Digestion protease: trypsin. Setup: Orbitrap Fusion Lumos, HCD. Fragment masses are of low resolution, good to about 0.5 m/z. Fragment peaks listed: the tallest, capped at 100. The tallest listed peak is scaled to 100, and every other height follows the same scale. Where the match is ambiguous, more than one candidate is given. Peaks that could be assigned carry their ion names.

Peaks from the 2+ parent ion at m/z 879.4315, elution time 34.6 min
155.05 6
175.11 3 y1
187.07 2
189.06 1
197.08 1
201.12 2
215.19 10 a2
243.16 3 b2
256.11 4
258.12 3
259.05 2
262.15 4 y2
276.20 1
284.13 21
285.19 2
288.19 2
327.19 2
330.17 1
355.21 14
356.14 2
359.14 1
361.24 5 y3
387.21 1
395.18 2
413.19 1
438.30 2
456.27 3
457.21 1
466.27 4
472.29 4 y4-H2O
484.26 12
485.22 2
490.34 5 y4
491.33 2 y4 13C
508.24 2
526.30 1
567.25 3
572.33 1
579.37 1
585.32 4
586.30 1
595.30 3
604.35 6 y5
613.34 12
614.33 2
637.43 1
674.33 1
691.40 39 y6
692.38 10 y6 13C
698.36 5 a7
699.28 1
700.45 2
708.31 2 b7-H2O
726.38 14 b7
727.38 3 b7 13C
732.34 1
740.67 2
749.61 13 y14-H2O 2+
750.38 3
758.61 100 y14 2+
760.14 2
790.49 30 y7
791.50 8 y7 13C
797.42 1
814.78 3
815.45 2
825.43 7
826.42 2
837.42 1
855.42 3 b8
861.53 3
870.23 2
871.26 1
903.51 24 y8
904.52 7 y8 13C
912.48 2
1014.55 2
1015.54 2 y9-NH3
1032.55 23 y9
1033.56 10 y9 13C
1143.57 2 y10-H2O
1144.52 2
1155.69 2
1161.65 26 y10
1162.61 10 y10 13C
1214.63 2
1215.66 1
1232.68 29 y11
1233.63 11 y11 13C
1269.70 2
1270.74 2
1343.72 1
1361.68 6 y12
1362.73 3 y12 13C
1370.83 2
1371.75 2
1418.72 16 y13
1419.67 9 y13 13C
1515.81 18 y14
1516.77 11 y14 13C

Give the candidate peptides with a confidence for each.
ELPGEAEELVSNEVSR
Probability: 0.99

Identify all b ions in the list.
b2, b7 and b8.

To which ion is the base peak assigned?
m/z 758.61 is due to y14 2+, that is, the last 14 residues (PGEAEELVSNEVSR), charge 2+.